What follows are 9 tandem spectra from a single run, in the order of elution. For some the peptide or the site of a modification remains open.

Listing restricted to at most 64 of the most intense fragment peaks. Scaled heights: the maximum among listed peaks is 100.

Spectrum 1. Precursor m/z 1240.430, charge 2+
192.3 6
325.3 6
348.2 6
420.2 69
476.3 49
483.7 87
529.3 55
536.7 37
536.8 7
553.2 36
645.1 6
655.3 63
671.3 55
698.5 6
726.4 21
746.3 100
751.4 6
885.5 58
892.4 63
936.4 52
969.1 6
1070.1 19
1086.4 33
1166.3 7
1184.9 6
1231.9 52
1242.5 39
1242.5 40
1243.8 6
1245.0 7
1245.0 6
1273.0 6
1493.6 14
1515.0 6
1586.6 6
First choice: not identified
Precursor neutral mass: 2478.845 Da

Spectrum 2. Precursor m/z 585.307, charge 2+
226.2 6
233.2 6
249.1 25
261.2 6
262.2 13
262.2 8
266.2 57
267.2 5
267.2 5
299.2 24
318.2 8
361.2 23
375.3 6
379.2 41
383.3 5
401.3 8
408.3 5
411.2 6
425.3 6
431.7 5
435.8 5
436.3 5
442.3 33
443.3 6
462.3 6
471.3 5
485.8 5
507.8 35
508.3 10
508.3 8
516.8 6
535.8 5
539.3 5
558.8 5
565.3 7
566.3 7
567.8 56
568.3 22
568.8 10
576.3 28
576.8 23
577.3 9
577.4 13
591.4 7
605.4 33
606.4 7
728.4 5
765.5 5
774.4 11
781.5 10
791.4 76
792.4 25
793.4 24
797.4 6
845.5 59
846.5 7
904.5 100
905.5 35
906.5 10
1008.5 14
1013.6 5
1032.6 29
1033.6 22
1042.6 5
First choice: HKLQIDMER
Reliability: 30%
Not ruled out: none
Precursor neutral mass: 1168.599 Da
Peak identities:
| m/z | ion |
|---|---|
| 904.5 | y7 |
| 791.4 | y6 |
| 266.2 | b2 |
| 379.2 | b3 |
| 905.5 | y7 13C |
| 1032.6 | y8 |
| 576.3 | prec-18(2+) |
| 249.1 | b2-17 |
| 792.4 | y6 13C |
| 361.2 | b3-18 |
| 1033.6 | y8 13C |
| 774.4 | y6-17 |
| 516.8 | y8(2+) |

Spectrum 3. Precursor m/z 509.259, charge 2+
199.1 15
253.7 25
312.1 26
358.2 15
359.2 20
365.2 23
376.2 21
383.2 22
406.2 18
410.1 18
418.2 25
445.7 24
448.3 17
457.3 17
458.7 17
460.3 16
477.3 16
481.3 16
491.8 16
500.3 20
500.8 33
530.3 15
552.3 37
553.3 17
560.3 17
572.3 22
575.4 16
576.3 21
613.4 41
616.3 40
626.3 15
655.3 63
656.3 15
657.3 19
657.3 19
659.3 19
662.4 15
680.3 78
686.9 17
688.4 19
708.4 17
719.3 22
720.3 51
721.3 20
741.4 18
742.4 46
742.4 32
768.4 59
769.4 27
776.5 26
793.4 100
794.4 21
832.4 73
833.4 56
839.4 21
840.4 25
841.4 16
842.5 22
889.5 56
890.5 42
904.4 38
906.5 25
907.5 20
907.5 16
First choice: unidentified
Precursor neutral mass: 1016.503 Da

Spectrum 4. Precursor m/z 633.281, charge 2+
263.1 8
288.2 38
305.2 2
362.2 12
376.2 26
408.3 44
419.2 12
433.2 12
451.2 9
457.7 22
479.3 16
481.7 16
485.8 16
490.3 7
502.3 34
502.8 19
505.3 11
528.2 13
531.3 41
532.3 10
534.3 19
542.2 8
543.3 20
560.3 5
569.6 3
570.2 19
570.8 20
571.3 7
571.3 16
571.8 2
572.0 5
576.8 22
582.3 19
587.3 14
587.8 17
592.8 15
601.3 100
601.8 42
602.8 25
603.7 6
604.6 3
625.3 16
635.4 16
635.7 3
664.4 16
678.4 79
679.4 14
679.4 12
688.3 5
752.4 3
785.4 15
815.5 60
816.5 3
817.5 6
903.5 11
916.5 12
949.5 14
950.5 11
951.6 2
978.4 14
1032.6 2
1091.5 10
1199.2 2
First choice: unidentified
Precursor neutral mass: 1264.547 Da

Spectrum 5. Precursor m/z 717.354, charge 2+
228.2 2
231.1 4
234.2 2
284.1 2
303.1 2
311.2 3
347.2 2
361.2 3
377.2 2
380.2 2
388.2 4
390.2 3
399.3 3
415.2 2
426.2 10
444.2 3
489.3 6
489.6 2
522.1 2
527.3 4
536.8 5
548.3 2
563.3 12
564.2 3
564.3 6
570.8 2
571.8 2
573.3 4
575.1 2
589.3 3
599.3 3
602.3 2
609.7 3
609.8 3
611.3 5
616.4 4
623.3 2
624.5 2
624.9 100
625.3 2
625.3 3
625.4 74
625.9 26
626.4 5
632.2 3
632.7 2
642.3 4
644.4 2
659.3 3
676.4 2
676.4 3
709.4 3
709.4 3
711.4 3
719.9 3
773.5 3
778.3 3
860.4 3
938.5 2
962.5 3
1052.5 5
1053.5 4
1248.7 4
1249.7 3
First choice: unassigned
Precursor neutral mass: 1432.693 Da

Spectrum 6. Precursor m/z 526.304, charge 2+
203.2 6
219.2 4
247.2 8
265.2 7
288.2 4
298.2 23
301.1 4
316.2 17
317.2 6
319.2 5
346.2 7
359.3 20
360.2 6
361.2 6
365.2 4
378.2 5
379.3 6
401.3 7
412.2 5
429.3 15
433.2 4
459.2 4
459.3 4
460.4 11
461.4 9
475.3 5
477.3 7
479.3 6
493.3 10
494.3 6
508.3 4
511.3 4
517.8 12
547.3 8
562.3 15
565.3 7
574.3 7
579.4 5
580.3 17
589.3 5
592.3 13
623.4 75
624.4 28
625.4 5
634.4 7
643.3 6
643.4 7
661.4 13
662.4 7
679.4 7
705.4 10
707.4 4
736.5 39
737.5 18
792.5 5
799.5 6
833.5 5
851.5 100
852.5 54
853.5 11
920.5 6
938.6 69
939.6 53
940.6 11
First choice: unknown
Precursor neutral mass: 1050.593 Da

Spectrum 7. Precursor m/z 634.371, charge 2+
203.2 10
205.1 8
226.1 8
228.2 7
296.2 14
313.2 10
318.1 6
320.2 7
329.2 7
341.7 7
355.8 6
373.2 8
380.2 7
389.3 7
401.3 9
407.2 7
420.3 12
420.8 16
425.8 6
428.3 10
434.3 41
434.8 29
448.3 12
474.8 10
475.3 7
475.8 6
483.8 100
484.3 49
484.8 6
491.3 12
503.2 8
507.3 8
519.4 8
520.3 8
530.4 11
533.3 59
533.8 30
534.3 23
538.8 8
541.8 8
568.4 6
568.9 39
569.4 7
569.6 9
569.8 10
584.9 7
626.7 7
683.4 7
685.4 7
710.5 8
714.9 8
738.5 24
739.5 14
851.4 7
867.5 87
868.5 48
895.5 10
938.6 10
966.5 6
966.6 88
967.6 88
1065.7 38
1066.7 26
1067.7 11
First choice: none found
Precursor neutral mass: 1266.727 Da

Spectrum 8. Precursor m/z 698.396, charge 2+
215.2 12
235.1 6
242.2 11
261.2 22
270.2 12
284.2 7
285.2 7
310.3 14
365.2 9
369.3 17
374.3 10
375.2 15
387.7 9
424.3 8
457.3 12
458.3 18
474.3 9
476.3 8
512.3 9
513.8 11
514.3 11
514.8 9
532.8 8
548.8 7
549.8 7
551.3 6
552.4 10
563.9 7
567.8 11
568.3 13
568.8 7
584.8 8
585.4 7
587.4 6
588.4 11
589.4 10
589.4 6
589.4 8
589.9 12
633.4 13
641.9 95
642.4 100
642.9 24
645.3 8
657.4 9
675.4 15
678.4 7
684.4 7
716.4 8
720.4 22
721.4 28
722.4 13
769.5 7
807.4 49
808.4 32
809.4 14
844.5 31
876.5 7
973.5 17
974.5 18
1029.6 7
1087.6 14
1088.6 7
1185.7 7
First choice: unidentified
Precursor neutral mass: 1394.777 Da

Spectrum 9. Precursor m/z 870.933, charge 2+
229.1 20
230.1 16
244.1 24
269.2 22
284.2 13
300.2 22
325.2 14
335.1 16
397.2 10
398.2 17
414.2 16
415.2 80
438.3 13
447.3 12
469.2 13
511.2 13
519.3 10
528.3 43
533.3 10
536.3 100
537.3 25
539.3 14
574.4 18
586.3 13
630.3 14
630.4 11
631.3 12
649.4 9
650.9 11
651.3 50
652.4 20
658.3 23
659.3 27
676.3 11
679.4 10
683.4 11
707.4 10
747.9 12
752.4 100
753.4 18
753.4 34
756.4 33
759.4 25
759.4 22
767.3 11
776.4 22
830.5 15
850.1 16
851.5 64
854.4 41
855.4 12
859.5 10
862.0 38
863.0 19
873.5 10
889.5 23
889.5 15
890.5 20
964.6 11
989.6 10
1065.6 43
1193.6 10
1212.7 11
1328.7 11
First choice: NNGELFTLVTDPTYR with an M+1 precursor
Reliability: 90%
Not ruled out: none
Precursor neutral mass: 1739.851 Da (M+1 peak)
Peak identities:
| m/z | ion |
|---|---|
| 536.3 | y4 |
| 752.4 | y6 |
| 415.2 | b4 |
| 851.5 | y7 |
| 651.3 | y5 |
| 1065.6 | y9 |
| 528.3 | b5 |
| 756.4 | y13(2+) |
| 537.3 | y4 13C |
| 759.4 | b7-17 |
| 889.5 | b8 |
| 658.3 | b6-17 |
| 776.4 | b7 |
| 269.2 | b3-17 |
| 652.4 | y5 13C |
| 229.1 | b2 |
| 753.4 | y6 13C |
| 398.2 | b4-17 |
| 511.2 | b5-17 |
| 964.6 | y8 |
| 1212.7 | y10 |
| 519.3 | y4-17 |
| 397.2 | b4-18 |
| 533.3 | y9(2+) |

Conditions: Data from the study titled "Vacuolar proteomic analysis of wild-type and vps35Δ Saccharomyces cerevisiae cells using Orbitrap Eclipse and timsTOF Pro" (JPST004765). Species: Saccharomyces cerevisiae. Sample details: strain: BY4741; material: isolated vacuoles; genotype: wild type; time: stationary phase. Proteolysis was carried out with trypsin. Fragment tolerance: 0.5 m/z.